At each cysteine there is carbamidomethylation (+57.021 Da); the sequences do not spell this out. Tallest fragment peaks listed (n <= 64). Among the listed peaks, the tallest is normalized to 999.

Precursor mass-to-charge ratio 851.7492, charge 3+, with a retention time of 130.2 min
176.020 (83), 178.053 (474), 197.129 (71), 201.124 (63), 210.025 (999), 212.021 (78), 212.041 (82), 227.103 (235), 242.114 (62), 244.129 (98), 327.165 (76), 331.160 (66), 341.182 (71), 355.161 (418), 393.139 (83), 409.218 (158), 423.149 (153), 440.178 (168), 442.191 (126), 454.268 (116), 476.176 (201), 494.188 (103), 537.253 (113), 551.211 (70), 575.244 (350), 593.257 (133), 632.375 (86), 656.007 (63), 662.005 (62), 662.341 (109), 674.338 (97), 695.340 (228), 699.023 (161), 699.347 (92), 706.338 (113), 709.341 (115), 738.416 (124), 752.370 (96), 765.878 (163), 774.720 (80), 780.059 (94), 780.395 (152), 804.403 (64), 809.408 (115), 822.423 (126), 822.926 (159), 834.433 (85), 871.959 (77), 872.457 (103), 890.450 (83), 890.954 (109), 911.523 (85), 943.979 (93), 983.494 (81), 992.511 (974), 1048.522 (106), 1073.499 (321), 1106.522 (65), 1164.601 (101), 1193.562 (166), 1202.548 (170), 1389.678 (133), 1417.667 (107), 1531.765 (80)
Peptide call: QSPEQPGSVILSKEPSHEVDFSR
Probability correct: 90%
Mods: none | Formula: C110H173N31O39 | Calculated monoisotopic mass: 2552.2507 Da | Share of listed intensity explained: 41% | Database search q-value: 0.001 | Peptide ends: one end was not made by the enzyme
Fragment matches: 242.114: int(PGS), 244.129: int(GSV), 341.182: int(PGSV), 355.161: int(PEQ), 409.218: y3, 442.191: b4, 454.268: int(PGSVI), 537.253: y9++, 593.257: y10-NH3++, 709.341: y12++, 765.878: y13++, 780.059: y21+++, 780.395: b15-H2O++, 822.423: y14++, 822.926: y14++ iso1, 871.959: y15++, 872.457: y15++ iso1, 943.979: y17++, 983.494: y18-H2O++, 992.511: y18++, 1073.499: y9, 1202.548: y10, 1417.667: y12

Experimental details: Digestion protease: trypsin. Acquisition instrument: Q Exactive.